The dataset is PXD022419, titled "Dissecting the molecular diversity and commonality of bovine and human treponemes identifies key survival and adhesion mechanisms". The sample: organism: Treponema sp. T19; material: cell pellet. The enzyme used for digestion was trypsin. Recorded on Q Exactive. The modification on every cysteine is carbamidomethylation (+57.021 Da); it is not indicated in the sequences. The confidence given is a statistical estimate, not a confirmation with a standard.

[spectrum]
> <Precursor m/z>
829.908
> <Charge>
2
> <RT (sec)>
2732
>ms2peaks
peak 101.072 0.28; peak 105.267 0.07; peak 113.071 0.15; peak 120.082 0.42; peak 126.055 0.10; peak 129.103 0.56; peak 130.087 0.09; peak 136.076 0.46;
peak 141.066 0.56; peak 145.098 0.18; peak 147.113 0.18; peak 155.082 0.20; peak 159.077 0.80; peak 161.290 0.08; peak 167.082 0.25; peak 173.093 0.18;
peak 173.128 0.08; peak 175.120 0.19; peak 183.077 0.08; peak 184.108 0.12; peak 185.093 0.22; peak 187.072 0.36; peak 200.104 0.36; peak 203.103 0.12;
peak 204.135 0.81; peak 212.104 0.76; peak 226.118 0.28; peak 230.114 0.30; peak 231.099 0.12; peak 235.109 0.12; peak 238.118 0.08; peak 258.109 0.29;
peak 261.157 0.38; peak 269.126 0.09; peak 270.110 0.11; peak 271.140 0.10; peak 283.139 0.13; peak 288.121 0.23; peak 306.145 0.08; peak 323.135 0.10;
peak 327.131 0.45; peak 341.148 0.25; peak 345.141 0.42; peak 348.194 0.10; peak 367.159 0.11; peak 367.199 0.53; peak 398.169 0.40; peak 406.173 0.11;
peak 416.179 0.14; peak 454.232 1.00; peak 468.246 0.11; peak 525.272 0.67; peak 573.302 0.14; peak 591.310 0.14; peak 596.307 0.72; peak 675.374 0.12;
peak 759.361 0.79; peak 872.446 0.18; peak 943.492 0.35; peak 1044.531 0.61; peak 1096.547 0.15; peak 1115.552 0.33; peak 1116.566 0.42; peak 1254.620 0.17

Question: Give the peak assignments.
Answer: y1 +K 147.113 | y2 +G 204.135 | y3 +Y 367.199 | y4 +S 454.232 | y5 +A 525.272 | y6 +A 596.307 | y7 +Y 759.361 | y8 +I 872.446 | y9 +A 943.492 | y10 +T 1044.531 | b2 +GT 159.077 | b3 +A 230.114 | b4 +D 345.141 | b5 +A 416.179 | y1-H2O 129.103 | y1-NH3 130.087 | b2-H2O 141.066 | b3-H2O 212.104 | b4-H2O 327.131 | b5-H2O 398.169 | TA-CO internal 145.098 | TA-H2O internal 155.082 | TA internal 173.093 | AD internal 187.072 | AQ internal 200.104 | YA internal 235.109 | ADA internal 258.109 | TAD-H2O internal 270.110 | AQA internal 271.140 | TAD internal 288.121 | YAA internal 306.145 | AIY internal 348.194 | imm Q 101.072 | imm Y 136.076

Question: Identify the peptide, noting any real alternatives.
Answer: {"GTADAQATAIYAASYGK": 0.99}

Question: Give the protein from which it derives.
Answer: Protein HflC (HMPREF9195_02292, A0AA87NSV3, Treponema medium), residues 278 to 294.

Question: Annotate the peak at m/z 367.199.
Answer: m/z 367.199 is identified as y3, representing the last 3 residues (YGK), charge 1+.

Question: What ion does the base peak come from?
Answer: Ion y4 is the peak at m/z 454.232: the last 4 residues (SYGK), charge 1+.

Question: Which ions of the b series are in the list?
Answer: b2, b3, b4 and b5.